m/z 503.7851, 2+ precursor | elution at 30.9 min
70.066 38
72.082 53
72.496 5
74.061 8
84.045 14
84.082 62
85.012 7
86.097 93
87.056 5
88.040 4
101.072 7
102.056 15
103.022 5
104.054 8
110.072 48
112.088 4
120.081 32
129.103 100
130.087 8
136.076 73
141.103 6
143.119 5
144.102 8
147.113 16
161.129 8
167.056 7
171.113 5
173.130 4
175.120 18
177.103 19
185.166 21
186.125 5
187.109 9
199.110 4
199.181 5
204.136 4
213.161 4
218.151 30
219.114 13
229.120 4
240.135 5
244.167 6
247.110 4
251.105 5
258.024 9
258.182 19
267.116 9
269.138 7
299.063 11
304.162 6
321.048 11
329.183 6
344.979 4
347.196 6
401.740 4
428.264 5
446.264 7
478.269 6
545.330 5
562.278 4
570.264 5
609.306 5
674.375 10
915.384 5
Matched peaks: y1 +K (147.113) | y2 +G (204.136) | y3 +E[+14.0157] (347.196) | y4 +V (446.264) | y5 +V (545.330) | y6 +E (674.375) | y7^2 +K (401.740) | y1-18 (129.103) | y1-17 (130.087) | y2-18 (186.125) | y2-17 (187.109) | y3-18 (329.183) | a2 (177.103) | imm. V (72.082) | imm. E-18 (84.045) | imm. K-17 (84.082) | imm. E (102.056) | imm. F (120.081)
Putative peptide: GFKEVVE[+14.0157]GK, probability 75%
Neutral mass: 1005.556 Da

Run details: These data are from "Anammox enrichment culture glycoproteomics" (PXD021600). Organisms in this study: Candidatus Kuenenia stuttgartensis and Candidatus Brocadia sapporoensis. Bead-beating lysis, TCA precipitation, reduction/alkylation, trypsin digestion, HLB desalting, optional ZIC glycopeptide enrichment or in-gel digestion; nanoLC C18 on Q Exactive Plus, DDA top10 (MS2 17K or 140K resolution). Conditions of this sample: material: enrichment culture biomass. The protein sample was treated with trypsin for digestion. The peptide ions were fragmented by HCD.